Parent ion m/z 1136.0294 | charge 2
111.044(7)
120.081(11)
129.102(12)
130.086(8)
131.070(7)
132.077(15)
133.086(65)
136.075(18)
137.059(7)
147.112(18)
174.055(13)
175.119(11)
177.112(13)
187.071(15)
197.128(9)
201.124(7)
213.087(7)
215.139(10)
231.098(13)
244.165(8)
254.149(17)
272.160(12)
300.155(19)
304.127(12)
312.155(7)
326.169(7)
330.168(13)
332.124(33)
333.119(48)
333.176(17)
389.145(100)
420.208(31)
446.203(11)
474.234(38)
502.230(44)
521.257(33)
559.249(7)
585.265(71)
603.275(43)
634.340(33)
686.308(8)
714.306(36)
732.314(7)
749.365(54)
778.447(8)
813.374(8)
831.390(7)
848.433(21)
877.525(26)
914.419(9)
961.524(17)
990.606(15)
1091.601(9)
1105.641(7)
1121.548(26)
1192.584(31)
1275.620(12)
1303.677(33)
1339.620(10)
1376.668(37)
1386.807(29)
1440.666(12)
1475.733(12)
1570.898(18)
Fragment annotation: 129.102 y1-H2O | 130.086 y1-NH3 | 136.075 Imm-Y | 147.112 y1 | 187.071 int(GE) | 197.128 int(LT-H2O) | 201.124 int(VT) | 213.087 int(TE-H2O) | 215.139 int(LT) | 231.098 int(TE) | 254.149 int(GLT-H2O) | 272.160 int(GLT) | 304.127 a3 | 312.155 int(TEV-H2O) | 330.168 int(TEV) | 332.124 b3 | 333.176 y3 | 389.145 b4 | 420.208 y4 | 474.234 a5 | 502.230 b5 | 521.257 y5 | 585.265 b6-H2O | 603.275 b6 | 634.340 y6 | 714.306 b7-H2O | 732.314 b7 | 749.365 y7 | 813.374 b8-H2O | 831.390 b8 | 848.433 y8 | 914.419 b9-H2O | 961.524 y9 | 1121.548 y10 | 1192.584 y11 | 1275.620 y12-CH4SO | 1339.620 y12 | 1376.668 y13-CH4SO | 1440.666 y13 | 1475.733 y14-CH4SO
Assignment: [Gln->pyro-Glu]-QGYGLTEVTM[Oxidation]AC[Carbamidomethyl]LVDLTSGEK - high
Elemental formula: C96H155N23O36S2 | Precursor mass error: -0.2 ppm | Share of listed intensity explained: 70% | Bonds covered: 17 of 20 | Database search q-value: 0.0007 | Observed mass: 2270.044 Da

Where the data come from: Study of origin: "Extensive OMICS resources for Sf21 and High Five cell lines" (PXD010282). Organisms in this study: Spodoptera frugiperda and Trichoplusia ni. Sample details: strain: Sf21; material: cells; extract: tryptic peptides, high pH reversed-phase prefractionated; method: MaxQuant Andromeda peak list, HCD FTMS. Peptides were produced with trypsin as the protease. Charge deconvolution was applied to those fragments whose charge was readable.